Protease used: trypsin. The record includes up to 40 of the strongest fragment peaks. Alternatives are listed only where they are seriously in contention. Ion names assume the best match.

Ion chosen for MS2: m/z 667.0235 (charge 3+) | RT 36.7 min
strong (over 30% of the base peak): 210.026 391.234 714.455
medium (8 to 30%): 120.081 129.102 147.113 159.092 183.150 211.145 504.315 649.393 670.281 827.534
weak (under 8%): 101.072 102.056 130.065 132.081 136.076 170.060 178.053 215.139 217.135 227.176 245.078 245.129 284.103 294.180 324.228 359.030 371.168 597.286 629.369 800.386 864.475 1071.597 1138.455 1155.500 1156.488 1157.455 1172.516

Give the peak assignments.
mz,ion
101.072,Q immonium
102.056,E immonium
120.081,F immonium
129.102,y1-H2O
147.113,y1
159.092,W immonium
183.150,int LP-CO
211.145,int LP
227.176,int LL
245.078,int DE
245.129,int PF
284.103,b2-NH3
294.180,y2
324.228,int LPL
391.234,y3
504.315,y4
670.281,b5-NH3
714.455,y6
800.386,b6
827.534,y7
1071.597,y9
1155.500,b9-NH3
1172.516,b9

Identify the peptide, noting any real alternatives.
WNEKELQDELPLLPFK
How sure: 99%

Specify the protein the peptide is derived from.
HSP91 (Heat shock protein 91), putative (ACA1_320840, L8GTS5), residues 75 to 90.